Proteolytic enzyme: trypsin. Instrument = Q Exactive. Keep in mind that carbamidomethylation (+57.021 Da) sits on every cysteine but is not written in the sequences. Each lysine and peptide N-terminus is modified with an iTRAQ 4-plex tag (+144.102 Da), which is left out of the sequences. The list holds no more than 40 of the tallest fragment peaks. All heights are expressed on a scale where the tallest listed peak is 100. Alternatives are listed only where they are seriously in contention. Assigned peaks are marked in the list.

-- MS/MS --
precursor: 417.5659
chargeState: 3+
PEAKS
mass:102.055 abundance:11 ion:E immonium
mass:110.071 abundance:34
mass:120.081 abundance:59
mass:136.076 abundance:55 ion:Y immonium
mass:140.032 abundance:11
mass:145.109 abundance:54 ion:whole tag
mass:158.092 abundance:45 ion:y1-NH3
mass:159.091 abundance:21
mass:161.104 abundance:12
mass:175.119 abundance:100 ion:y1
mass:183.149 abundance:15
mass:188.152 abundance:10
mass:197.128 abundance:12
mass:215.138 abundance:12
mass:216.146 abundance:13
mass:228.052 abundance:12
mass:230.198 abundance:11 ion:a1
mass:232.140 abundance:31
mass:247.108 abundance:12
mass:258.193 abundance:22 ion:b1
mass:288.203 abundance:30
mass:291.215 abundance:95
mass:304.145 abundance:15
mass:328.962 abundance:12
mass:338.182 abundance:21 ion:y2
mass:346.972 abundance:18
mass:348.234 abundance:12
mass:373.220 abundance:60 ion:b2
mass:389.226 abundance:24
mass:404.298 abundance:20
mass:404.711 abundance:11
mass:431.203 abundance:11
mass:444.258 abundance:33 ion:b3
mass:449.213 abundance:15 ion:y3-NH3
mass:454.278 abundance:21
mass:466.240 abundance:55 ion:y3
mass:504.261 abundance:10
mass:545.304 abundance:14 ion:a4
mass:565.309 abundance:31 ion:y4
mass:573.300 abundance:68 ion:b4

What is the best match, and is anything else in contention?
1) LDAELVQYR [very high, 99%]

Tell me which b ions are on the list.
b1, b2, b3 and b4.